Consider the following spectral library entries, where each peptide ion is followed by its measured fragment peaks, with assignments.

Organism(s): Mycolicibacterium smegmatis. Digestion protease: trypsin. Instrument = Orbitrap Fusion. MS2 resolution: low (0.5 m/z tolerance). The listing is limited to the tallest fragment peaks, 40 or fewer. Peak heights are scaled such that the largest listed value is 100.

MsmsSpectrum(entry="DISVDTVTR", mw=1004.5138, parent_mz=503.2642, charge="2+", ms2=[(201.20,100,"a2+"),(777.46,61,"y7+"),(591.32,27,"y5+"),(476.26,22,"y4+"),(778.40,13,"y7+ isotope"),(229.10,13,"b2+"),(159.12,13),(175.12,12,"y1+"),(298.10,11,"b3-H2O+"),(690.41,9,"y6+"),(187.10,6),(259.14,6,"y2-NH3+"),(592.28,5,"y5+ isotope"),(141.18,5),(129.22,5),(156.05,4),(136.18,4),(316.17,4,"b3+"),(385.10,4),(130.09,3),(276.25,3,"y2+"),(183.19,3),(302.21,3),(477.36,3,"y4+ isotope"),(573.29,3,"y5-H2O+"),(184.13,3),(157.02,3),(202.23,3),(450.49,3),(217.20,3),(288.35,2),(486.32,2),(691.38,2,"y6+ isotope"),(375.15,2,"y3+"),(733.45,2),(280.12,2),(760.40,2,"y7-NH3+"),(143.12,2),(327.80,2),(415.13,2,"b4+")])
Probability correct: 99%

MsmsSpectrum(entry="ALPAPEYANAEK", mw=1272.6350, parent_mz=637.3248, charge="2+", ms2=[(461.29,100,"y4+"),(921.47,78,"y8+"),(141.09,43),(169.09,38),(157.15,30,"a2+"),(695.37,26,"y6+"),(922.47,22,"y8+ isotope"),(824.37,16,"y7+"),(227.14,14),(532.33,13,"y5+"),(1089.58,12,"y10+"),(992.46,10,"y9+"),(199.13,10),(282.21,7,"b3+"),(696.27,7,"y6+ isotope"),(185.10,7,"b2+"),(129.16,7,"y1-H2O+"),(147.16,7,"y1+"),(390.17,6),(629.30,6),(175.14,5),(646.36,5),(383.16,5),(904.52,5,"y8-NH3+"),(775.30,5),(496.90,5,"y9++"),(558.21,5),(347.27,5,"y3+"),(825.30,5,"y7+ isotope"),(545.35,5,"y10++"),(765.47,5),(130.17,5),(258.08,4,"y2-H2O+"),(1090.57,4,"y10+ isotope"),(575.24,4),(143.11,4),(755.47,4),(764.43,4),(1031.57,4),(694.39,3)])
Probability correct: 99%

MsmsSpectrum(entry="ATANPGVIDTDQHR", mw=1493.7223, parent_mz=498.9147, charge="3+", ms2=[(155.06,100,"b2-H2O+"),(771.43,78,"y6+"),(884.46,72,"y7+"),(569.52,61,"y10++"),(145.10,54,"a2+"),(254.15,49),(656.27,48,"y5+"),(440.29,42,"y3+"),(226.16,38,"b3-H2O+"),(173.12,35,"b2+"),(885.44,35,"y7+ isotope"),(772.38,32,"y6+ isotope"),(175.10,32,"y1+"),(1040.54,22,"y9+"),(212.17,19),(657.31,18,"y5+ isotope"),(520.95,18,"y9++"),(379.95,17,"y10+++"),(983.53,16,"y8+"),(127.13,16),(482.35,16),(323.17,14),(555.24,14,"y4+"),(141.04,14),(442.86,14,"y7++"),(312.24,13,"y2+"),(340.25,13,"b4-H2O+"),(186.10,13),(406.80,13),(1041.52,12,"y9+ isotope"),(129.13,11),(339.28,11),(328.72,11,"y5++ or y8+++"),(1137.61,11,"y10+"),(252.15,11),(269.16,10),(560.51,10,"y10-H2O++"),(984.54,9,"y8+ isotope"),(386.31,9,"y6++"),(495.32,8,"b6-NH3+")])
Probability correct: 99%

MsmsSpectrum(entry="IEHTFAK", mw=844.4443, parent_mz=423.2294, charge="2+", ms2=[(129.15,100,"y1-H2O+"),(239.10,95),(215.23,86,"a2+"),(218.20,85,"y2+"),(466.26,80,"y4+"),(147.11,72,"y1+"),(130.12,70),(350.21,70,"b6++"),(267.14,64),(249.13,62),(365.23,60,"y3+"),(302.32,58,"y5++"),(368.19,50),(603.36,50,"y5+"),(221.15,45),(732.36,35,"y6+"),(457.26,32),(293.19,29),(586.40,27),(324.16,25),(380.19,24,"b3+"),(348.73,24),(585.34,23,"y5-H2O+"),(439.14,23),(568.23,22),(497.27,21),(386.20,20),(357.87,20,"y6-H2O++"),(463.24,19,"b4-H2O+"),(481.31,18,"b4+"),(195.15,18),(479.21,17),(300.67,15),(200.19,14,"y2-H2O+"),(243.12,14,"b2+"),(467.26,14,"y4+ isotope"),(169.08,13),(584.34,12),(604.38,12,"y5+ isotope"),(166.10,12)])
Probability correct: 99%